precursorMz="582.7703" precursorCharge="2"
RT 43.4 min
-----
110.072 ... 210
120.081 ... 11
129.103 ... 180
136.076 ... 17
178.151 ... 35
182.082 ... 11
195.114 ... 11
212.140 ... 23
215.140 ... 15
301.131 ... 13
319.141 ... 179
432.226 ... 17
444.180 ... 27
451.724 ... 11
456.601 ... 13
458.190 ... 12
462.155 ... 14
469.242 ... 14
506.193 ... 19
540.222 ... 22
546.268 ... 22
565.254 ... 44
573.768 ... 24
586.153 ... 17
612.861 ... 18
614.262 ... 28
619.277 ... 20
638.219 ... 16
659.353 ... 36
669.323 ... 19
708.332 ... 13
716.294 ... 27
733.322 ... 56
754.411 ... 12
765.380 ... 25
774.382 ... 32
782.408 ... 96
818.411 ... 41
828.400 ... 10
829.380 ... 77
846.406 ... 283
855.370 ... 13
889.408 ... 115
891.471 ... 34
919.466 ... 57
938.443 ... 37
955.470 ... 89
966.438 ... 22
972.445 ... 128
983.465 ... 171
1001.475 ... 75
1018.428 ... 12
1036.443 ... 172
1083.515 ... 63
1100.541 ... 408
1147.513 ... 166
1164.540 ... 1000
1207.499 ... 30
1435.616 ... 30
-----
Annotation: 110.07 (imm H) | 136.08 (imm Y) | 182.08 (y1) | 212.14 (b2-CH4SO) | 301.13 (y2-H2O) | 319.14 (y2) | 432.23 (y3) | 458.19 (int(DDLN)) | 506.19 (b4) | 546.27 (y4) | 573.77 (p-H2O++) | 619.28 (b5) | 659.35 (y5) | 669.32 (b6-CH4SO) | 716.29 (b6-NH3) | 733.32 (b6) | 774.38 (y6) | 782.41 (b7-CH4SO) | 818.41 (a7) | 828.40 (b7-H2O) | 829.38 (b7-NH3) | 846.41 (b7) | 889.41 (y7) | 919.47 (b8-CH4SO) | 955.47 (a8) | 966.44 (b8-NH3) | 972.45 (y8-CH4SO) | 983.47 (b8) | 1018.43 (y8-H2O) | 1036.44 (y8) | 1164.54 (p)
Peptide: KM[+15.9949]DDLNLHY
Estimated probability: 99%
PTMs: oxidation on M2
Theoretical neutral mass: 1163.5281 Da
Precursor mass error: -1.8 ppm
Explained intensity: 69%
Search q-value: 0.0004
Taxon: Homo sapiens
Order taken from the database: none

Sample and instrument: The sample is from Homo sapiens. HLA class I complexes immunoprecipitated with W6/32 antibody, eluted with acetic acid, peptides separated on ProSwift RP-1S into two pooled fractions (even/odd), label-free, Orbitrap Fusion Lumos. Experimental condition: strain: HCT116; material: colon cancer cells. Digestion: none; peptides measured without protease treatment. The mass spectrometer used for acquisition was Orbitrap Fusion Lumos.